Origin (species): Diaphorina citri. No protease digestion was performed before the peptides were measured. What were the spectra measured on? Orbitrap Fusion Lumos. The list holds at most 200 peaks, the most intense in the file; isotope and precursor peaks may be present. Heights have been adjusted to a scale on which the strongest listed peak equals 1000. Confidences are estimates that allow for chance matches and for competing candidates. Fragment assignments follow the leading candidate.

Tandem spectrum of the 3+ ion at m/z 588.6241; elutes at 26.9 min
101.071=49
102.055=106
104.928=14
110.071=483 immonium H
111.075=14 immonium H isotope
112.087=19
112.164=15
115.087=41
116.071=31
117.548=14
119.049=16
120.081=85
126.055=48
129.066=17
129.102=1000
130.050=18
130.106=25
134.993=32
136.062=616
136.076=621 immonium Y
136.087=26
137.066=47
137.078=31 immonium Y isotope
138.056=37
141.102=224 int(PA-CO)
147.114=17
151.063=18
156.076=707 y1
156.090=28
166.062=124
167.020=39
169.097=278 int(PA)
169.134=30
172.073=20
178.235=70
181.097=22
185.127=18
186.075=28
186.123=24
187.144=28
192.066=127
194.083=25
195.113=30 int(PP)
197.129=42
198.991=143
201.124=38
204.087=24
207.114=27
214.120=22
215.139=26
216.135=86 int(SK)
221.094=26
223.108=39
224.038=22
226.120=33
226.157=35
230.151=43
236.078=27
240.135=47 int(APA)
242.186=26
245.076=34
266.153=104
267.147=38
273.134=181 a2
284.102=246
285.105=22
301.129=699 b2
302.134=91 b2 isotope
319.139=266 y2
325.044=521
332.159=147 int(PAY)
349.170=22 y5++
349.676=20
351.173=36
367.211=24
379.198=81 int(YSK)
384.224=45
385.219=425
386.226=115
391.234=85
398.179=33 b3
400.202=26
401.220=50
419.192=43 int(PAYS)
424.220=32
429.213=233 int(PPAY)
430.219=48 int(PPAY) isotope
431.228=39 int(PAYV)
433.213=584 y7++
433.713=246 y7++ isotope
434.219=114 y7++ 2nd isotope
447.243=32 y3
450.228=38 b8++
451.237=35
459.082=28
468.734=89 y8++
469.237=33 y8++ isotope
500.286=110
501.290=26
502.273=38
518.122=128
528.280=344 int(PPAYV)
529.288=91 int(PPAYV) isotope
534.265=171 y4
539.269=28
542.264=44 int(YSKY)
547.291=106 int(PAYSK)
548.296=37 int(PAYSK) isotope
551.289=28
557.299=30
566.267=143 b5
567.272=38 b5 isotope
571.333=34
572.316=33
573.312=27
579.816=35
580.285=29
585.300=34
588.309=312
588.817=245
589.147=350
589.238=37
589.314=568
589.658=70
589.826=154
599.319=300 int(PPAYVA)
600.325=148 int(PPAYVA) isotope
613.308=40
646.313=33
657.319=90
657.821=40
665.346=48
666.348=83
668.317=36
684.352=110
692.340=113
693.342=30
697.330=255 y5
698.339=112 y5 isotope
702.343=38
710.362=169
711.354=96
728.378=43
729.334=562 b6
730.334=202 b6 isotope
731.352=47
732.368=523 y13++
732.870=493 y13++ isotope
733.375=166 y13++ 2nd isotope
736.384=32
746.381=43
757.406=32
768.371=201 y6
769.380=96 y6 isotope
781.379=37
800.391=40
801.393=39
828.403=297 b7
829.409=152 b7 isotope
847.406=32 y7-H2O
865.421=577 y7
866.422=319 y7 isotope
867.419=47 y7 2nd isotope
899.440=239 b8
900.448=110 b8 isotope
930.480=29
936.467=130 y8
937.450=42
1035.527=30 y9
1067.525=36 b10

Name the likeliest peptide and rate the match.
YHPPAYVAPAYSKYH - 0.99

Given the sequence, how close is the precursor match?
Calculation gives m/z 588.6229, hence an error of +2.1 ppm.

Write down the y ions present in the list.
y1, y2, y3, y4, y5, y6, y7, y8, y9 and y13.

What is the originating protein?
Uncharacterized protein LOC103515362 (LOC103515362, A0A1S3DBS1), residues 165 to 179.